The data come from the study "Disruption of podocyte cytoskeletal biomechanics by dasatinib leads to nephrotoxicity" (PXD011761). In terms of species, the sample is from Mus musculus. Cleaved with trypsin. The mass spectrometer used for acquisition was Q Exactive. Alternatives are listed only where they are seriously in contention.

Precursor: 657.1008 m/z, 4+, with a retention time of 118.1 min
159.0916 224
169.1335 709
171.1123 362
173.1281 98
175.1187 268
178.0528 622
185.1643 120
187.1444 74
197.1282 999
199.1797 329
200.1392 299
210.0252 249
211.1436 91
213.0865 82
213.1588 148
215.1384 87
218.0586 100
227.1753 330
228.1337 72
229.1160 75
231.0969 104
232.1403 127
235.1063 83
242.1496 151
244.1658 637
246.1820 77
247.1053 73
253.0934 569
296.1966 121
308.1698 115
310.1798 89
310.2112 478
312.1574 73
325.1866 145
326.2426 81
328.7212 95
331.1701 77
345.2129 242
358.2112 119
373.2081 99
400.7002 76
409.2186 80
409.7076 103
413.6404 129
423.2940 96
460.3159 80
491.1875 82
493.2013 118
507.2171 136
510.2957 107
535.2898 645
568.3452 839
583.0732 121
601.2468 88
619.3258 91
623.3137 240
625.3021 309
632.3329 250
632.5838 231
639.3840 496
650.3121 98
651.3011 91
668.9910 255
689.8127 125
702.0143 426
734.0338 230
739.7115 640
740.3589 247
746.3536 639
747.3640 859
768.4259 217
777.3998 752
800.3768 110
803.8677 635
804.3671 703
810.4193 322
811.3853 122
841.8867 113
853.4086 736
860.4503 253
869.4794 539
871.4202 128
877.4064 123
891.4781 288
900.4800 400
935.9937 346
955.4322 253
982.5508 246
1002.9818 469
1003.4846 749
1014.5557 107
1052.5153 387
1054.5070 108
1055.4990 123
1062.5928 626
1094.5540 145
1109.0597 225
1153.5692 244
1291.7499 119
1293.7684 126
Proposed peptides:
  VPVILVGNKVDLESEREVSSNEGR 99%
Modified residues: none
Elemental formula: C111H189N33O40
Theoretical neutral mass: 2624.3770 Da
Error: -1.1 ppm
Source protein: Ras-related protein Rap-2a (Rap2a, Q80ZJ1)
Organism: Mus musculus
Order not shown by the fragments: G7-K9, E13-R16, E17-E22
Interpreted peaks: 197.13 = b(2), 777.40 = y(21)^3, 1003.48 = y(18)^2 13C, 853.41 = y(15)^2, 169.13 = a(2), 804.37 = y(14)^2 13C, 739.71 = y(20)^3, 746.35 = y(13)^2, 803.87 = y(14)^2, 310.21 = internal-PVI, 1002.98 = y(18)^2, 702.01 = y(19)^3, 1052.52 = y(19)^2, 810.42 = y(22)^3, 175.12 = y(1), 668.99 = y(18)^3, 632.33 = y(23)^4, 632.58 = y(23)^4 13C, 1109.06 = y(20)^2, 232.14 = y(2), 689.81 = y(12)^2, 877.41 = y(8), 296.20 = b(3), 423.29 = internal-PVIL, 326.24 = internal-VIL